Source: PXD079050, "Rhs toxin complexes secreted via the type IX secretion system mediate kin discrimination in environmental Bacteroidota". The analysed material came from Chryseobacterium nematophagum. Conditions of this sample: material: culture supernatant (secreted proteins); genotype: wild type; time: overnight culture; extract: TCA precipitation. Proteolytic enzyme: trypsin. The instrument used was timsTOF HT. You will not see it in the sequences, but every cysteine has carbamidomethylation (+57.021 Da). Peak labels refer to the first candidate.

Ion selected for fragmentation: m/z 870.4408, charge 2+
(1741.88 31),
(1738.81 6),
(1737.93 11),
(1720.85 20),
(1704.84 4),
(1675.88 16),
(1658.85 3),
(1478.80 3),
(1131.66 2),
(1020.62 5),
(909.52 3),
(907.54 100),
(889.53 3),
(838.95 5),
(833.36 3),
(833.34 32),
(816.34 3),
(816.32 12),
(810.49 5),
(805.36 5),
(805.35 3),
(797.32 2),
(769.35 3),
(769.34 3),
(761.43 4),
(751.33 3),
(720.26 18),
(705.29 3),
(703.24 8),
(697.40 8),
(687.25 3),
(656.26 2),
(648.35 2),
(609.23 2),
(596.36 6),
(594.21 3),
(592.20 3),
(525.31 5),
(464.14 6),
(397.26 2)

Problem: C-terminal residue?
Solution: K, that is, lysine.

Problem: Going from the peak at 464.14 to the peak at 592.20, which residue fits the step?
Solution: That is a gap of 128.06, so it matches glutamine (Q) (residue mass 128.06).

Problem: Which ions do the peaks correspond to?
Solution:
y3: 397.26
b4: 464.14
y4: 525.31
b5: 592.20
y5: 596.36
PLTAQH internal: 648.35
y6: 697.40
b6-NH3: 703.24
b6: 720.26
b7-CH4SO: 769.35
a7: 805.36
y7: 810.49
b7-NH3: 816.32
b7: 833.34
y8-H2O: 889.53
y8: 907.54
y9: 1020.62
y10-NH3: 1131.66
y13: 1478.80

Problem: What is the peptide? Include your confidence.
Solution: M[+15.9949]NSDQQIPLTAQHLK
Match probability: 0.99